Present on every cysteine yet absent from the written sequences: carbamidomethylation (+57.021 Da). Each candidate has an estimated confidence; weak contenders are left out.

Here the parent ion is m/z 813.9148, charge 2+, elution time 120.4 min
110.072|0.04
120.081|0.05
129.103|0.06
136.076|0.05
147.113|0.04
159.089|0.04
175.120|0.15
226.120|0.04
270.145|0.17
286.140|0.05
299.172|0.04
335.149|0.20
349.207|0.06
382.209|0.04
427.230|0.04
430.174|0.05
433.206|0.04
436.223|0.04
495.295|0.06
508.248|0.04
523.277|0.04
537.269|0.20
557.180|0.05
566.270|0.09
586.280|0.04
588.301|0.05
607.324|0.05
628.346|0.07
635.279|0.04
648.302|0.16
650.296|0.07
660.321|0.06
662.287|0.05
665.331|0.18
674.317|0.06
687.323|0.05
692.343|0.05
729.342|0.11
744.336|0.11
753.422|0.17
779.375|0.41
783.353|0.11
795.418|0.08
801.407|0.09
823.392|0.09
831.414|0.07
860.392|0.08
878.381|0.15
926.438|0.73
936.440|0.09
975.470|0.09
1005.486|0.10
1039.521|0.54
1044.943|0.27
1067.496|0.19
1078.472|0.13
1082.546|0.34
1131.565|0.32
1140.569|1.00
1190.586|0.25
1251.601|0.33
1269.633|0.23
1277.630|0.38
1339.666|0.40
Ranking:
#1 STVAQTLFNQGMTTK (very high)
PTMs: none | Chemical formula: C69H115N19O24S | Calculated mass: 1625.8083 Da | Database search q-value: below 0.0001
Peak annotations:
1140.57	y10+
926.44	y8+
1039.52	y9+
779.38	y7+
1339.67	y12+
1251.60	y11-NH3+
537.27	y5+
665.33	y6+
270.15	b3-H2O+
648.30	y6-NH3+
349.21	y3+
129.10	y1-H2O+
588.30	b6+
120.08	imm. F
147.11	y1+
299.17	internal-VAQ

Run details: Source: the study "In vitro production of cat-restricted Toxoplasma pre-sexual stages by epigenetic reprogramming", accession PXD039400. The study covers Homo sapiens and Toxoplasma gondii RH. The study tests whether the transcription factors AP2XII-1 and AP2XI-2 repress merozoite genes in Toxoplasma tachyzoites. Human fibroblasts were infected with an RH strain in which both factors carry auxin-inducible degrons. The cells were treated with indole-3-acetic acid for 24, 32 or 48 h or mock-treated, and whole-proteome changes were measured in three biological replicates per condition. The sample: strain: RH AP2XII-1 mAID / AP2XI-2 mAID; material: infected human foreskin fibroblast cells; genotype: AP2XII-1 and AP2XI-2 conditional double knockdown (auxin-inducible degron); treatment: indole-3-acetic acid (AP2 depletion); time: 48 h; medium: DMEM with 10% fetal bovine serum. Peptides were generated by digestion with trypsin. Spectra from Q Exactive HF.